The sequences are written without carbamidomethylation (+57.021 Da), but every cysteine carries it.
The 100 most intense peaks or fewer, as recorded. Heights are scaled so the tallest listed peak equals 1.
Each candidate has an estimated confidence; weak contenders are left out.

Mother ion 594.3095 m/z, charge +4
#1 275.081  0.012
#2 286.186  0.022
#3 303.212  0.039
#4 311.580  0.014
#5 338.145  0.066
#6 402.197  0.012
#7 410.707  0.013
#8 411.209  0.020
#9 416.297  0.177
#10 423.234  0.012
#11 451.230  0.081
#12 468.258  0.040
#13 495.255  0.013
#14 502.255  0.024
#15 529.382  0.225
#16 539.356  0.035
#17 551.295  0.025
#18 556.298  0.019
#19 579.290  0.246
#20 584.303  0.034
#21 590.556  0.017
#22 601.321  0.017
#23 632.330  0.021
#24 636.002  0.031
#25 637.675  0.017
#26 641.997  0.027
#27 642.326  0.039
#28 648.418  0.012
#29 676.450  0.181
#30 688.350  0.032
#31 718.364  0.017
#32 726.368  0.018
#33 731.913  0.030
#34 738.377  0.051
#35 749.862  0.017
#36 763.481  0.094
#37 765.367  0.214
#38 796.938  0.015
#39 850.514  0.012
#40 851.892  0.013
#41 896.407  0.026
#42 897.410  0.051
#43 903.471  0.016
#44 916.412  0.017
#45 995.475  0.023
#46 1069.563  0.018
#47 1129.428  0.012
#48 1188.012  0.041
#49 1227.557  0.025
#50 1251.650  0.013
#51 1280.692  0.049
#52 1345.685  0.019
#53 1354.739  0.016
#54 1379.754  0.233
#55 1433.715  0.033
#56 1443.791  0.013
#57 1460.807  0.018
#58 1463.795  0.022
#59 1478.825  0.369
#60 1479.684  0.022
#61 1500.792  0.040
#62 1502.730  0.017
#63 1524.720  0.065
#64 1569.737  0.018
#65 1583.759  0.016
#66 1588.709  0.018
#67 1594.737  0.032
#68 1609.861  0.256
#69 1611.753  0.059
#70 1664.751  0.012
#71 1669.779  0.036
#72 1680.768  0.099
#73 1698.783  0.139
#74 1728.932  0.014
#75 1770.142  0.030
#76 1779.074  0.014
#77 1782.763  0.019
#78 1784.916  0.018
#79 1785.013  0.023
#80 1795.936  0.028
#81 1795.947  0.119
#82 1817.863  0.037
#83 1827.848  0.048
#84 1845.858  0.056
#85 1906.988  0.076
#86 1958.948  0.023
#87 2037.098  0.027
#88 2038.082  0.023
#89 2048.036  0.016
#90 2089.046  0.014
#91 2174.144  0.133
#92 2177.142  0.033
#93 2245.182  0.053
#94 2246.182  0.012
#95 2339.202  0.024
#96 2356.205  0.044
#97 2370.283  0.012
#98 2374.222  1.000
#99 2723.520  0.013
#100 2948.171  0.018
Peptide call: [+42.0106]-SAHLQWMVVRNCSSFLIKR
Assignment confidence: 0.99
Other contenders: none found
PTMs: acetylation on the N-terminus | Matched intensity: 76% | Backbone bonds with an ion: 15 of 18 | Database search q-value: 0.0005 | Neutral mass: 2373.209 Da
Assigned peaks:
prec	2374.222
y12	1478.825
y13	1609.861
b5	579.290
y11	1379.754
y4	529.382
b6	765.367
y5	676.450
y3	416.297
b14	1698.783
y17	2174.144
y14	1795.947
b14-H2O	1680.768
y6	763.481
b4	451.230
y15-NH3	1906.988
b3	338.145
b12	1524.720
b13	1611.753
b15	1845.858
y18	2245.182
y10	1280.692
b15-H2O	1827.848
y2	303.212
a15	1817.863
b13-NH3	1594.737
y16	2037.098
b7	896.407
a5	551.295
b8	995.475
b16	1958.948
y2-NH3	286.186
y10-NH3++	632.330
y12-H2O	1460.807
a13	1583.759
y18 isotope	2246.182
y7	850.514
a4	423.234
internal NC	275.081

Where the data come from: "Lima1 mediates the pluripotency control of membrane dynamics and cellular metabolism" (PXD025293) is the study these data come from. Source species: Mus musculus. Enzyme: trypsin. Which instrument? timsTOF Pro. Charge deconvolution was applied to those fragments whose charge was readable.